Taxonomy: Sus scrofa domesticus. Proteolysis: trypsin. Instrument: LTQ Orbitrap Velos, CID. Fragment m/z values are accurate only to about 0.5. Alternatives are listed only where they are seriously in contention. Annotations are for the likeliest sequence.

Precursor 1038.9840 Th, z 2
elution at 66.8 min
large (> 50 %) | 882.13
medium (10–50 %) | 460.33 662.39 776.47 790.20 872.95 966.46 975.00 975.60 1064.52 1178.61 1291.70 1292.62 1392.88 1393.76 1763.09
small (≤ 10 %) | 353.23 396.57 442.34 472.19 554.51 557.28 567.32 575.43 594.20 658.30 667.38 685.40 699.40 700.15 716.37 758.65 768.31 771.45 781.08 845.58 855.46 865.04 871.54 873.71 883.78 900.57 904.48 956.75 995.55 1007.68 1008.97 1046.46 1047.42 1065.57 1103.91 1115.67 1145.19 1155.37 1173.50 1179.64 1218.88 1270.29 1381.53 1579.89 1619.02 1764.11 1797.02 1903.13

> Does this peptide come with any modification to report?
Yes. Reportable: carbamidomethylation on C10.

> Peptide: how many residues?
18 amino acid residues.

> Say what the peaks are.
882.13 [y15^2+], 1178.61 [y10], 975.00 [y16^2+], 460.33 [y4], 1291.70 [y11], 1392.88 [y12], 1393.76 [y12 isotope], 1064.52 [y9], 776.47 [y7], 790.20 [y13^2+], 872.95 [y15-H2O^2+], 1763.09 [y15], 662.39 [y6], 1292.62 [y11 isotope], 1065.57 [y9 isotope], 871.54 [a8], 575.43 [y5], 768.31 [b7-H2O], 685.40 [b6], 1764.11 [y15 isotope], 1179.64 [y10 isotope], 442.34 [y4-H2O], 667.38 [b6-H2O], 904.48 [y8], 1173.50 [b10], 557.28 [y5-H2O], 1046.46 [y9-H2O], 995.55 [b9-H2O]

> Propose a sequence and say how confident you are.
GAWPSWTLNC[Carbamidomethyl]QNSDTLAR 99%

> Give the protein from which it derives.
Lysozyme like 4 (LYZL4, A0A8D1GZ77), residues 121 to 138.

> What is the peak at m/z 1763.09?
The ion y15 gives the peak at m/z 1763.09; it corresponds to the last 15 residues (PSWTLNCQNSDTLAR), charge 1+.

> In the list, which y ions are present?
y4, y5, y6, y7, y8, y9, y10, y11, y12, y13, y15 and y16.